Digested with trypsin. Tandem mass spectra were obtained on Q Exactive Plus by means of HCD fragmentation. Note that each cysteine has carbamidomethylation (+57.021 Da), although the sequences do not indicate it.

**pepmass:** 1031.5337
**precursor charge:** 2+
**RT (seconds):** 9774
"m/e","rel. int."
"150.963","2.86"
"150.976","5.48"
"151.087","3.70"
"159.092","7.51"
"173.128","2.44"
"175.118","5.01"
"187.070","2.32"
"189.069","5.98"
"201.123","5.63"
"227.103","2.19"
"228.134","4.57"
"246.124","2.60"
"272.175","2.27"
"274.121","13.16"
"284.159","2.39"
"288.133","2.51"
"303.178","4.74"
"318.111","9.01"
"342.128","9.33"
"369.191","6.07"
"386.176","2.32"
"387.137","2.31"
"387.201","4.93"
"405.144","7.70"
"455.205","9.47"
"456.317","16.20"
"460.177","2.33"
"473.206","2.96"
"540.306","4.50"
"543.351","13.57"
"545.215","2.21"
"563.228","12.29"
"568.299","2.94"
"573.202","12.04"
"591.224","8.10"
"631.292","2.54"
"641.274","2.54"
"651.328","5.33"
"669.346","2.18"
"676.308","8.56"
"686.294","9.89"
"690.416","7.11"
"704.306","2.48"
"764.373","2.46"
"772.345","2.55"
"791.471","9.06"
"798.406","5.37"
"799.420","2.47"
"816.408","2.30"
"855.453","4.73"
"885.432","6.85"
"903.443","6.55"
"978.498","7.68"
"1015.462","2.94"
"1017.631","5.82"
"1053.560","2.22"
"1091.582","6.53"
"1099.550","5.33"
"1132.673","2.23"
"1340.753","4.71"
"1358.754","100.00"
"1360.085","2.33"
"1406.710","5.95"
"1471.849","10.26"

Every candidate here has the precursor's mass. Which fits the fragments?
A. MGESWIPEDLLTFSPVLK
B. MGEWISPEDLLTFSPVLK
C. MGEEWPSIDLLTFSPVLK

Option A.

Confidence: very strong, 99%
Matched peaks: 159.092 -> immonium W | 187.070 -> int GE | 189.069 -> b2 | 227.103 -> int PE | 284.159 -> int SPV | 318.111 -> b3 | 342.128 -> int PED | 369.191 -> int SWI-18 | 387.137 -> b4-18 | 387.201 -> int SWI | 405.144 -> b4 | 456.317 -> y4 | 543.351 -> y5 | 563.228 -> a5 | 568.299 -> int PEDLL | 591.224 -> b5 | 669.346 -> int PEDLLT | 676.308 -> a6 | 686.294 -> b6-18 | 690.416 -> y6 | 704.306 -> b6 | 791.471 -> y7 | 1017.631 -> y9 | 1132.673 -> y10 | 1340.753 -> y12-18 | 1358.754 -> y12 | 1471.849 -> y13